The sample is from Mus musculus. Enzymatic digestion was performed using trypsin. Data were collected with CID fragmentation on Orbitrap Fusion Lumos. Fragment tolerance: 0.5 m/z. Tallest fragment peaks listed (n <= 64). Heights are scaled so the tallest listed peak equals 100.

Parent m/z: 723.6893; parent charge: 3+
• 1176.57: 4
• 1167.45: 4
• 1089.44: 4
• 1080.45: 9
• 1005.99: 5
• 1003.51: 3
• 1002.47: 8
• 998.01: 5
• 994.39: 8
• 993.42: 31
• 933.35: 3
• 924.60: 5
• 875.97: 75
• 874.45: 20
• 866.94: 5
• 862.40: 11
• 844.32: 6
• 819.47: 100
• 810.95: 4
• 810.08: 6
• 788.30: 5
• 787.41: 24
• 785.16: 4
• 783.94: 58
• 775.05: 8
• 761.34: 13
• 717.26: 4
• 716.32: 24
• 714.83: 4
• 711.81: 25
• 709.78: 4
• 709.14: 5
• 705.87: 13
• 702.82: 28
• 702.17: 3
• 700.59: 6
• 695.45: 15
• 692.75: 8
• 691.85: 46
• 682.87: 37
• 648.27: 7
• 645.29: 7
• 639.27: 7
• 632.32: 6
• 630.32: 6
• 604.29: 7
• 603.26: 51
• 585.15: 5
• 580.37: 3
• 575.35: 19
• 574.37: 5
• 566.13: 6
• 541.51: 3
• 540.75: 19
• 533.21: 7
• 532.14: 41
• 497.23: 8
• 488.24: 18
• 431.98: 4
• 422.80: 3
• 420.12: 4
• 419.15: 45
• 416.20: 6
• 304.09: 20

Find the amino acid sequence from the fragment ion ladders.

The neutral mass is 2168.046 Da for the 3+ precursor at m/z 723.6893.

Take water plus a proton (19.018) as the start and read the y series from the C-terminus:
y2 304.09: +285.07 = possibly E + R, or V + W (order not shown)
y3 419.15: +115.06 = D
y4 532.14: +112.99 = L/I
y5 603.26: +71.12 = A
y6 716.32: +113.06 = L/I
y7 787.41: +71.09 = A
y8 874.45: +87.04 = S
y9 1002.47: +128.02 = Q
y10 1089.44: +86.97 = S
y11 1176.57: +87.13 = S
Gap between the last y ion and the whole peptide (MH+): 992.48 = an open gap

b series, reading in from the N-terminus, initial value a proton (1.007):
b 632.32: +631.31 = an open gap
b 761.34: +129.02 = E
b 862.40: +101.06 = T
b 993.42: +131.02 = M
b 1080.45: +87.03 = S
b 1167.45: +87.00 = S

Sequence with mass gaps: [631.31 Da]ETMSSQSALALD[285.07 Da]. Any L could be I.

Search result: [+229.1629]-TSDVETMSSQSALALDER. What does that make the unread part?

[+229.1629]-TSDV weighs 631.338, for the gap of 631.31.
ER weighs 285.144, for the gap of 285.07.
Its calculated mass is 2168.047 Da, and the precursor gives 2168.046.

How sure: secure, 99%
Matched peaks: 304.09 y2, 419.15 y3, 532.14 y4, 603.26 y5, 716.32 y6, 787.41 y7, 874.45 y8, 1002.47 y9, 1089.44 y10, 1176.57 y11, 632.32 b4, 761.34 b5, 862.40 b6, 993.42 b7, 1080.45 b8, 540.75 b8^2+, 1167.45 b9, 648.27 b10^2+, 691.85 b11^2+, 783.94 b13^2+, 819.47 b14^2+, 875.97 b15^2+, 998.01 b17^2+, 575.35 b9-H2O^2+, 639.27 b10-H2O^2+, 682.87 b11-H2O^2+, 866.94 b15-H2O^2+, 420.12 y3 isotope, 717.26 y6 isotope, 788.30 y7 isotope, 994.39 b7 isotope, 1003.51 y9 isotope